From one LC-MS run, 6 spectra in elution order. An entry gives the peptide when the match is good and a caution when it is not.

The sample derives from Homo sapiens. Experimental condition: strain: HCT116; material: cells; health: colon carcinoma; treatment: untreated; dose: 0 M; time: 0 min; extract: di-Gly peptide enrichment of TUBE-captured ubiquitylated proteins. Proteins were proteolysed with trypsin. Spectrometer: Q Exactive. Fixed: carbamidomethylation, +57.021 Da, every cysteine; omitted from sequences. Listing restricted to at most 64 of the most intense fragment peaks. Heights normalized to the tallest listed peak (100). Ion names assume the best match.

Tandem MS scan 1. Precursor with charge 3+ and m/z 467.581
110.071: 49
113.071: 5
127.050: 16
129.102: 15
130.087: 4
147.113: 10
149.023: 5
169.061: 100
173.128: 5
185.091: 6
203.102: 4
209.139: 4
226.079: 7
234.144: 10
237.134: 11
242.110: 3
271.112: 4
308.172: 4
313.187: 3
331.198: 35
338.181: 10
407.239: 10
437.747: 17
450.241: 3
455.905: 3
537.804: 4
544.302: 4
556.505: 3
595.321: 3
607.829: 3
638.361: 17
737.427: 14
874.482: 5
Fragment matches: no assignments
Rank 1: none found

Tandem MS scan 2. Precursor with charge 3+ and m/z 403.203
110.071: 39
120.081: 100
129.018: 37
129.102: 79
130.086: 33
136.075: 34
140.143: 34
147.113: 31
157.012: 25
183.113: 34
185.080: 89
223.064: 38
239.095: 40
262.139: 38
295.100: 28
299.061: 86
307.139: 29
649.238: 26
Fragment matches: no assignments
Rank 1: no reliable match

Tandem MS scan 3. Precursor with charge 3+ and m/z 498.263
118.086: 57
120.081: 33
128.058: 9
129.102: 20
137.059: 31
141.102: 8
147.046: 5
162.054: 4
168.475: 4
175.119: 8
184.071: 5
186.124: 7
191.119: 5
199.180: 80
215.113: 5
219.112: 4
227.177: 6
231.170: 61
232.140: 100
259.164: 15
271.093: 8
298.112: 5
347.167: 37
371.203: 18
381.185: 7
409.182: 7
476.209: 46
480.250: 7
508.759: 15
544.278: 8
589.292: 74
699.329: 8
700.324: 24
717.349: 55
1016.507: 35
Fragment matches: no assignments
Rank 1: not identified

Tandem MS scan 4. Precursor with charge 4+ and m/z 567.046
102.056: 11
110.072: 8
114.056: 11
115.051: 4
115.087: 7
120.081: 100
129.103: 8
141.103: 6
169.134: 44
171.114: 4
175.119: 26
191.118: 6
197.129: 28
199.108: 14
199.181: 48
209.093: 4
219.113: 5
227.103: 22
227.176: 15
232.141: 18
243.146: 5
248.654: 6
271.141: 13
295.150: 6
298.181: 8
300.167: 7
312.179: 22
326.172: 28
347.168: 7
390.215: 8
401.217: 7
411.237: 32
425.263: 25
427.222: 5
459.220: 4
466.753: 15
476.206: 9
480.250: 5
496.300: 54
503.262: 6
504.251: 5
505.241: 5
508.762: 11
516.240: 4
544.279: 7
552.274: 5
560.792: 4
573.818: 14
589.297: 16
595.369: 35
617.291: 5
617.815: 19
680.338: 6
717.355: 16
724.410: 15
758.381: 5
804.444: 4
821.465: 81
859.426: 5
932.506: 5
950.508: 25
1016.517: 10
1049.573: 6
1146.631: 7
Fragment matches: no assignments
Rank 1: not identified

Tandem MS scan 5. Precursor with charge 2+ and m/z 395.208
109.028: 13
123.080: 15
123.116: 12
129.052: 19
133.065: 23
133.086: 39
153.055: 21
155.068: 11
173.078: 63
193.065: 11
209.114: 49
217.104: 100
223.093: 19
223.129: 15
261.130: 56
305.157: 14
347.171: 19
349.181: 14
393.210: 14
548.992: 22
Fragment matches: no assignments
Rank 1: none found

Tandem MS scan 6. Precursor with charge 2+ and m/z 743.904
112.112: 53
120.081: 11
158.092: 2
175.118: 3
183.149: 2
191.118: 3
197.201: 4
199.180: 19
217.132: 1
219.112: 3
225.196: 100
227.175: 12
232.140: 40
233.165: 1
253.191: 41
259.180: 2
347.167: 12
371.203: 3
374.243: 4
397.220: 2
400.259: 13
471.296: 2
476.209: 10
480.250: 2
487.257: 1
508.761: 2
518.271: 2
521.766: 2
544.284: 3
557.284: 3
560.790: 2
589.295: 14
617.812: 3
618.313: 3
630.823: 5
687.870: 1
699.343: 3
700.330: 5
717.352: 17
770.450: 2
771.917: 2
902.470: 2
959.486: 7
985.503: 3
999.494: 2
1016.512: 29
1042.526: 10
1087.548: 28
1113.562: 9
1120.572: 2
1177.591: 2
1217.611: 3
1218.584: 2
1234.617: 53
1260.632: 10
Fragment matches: no assignments
Rank 1: unassigned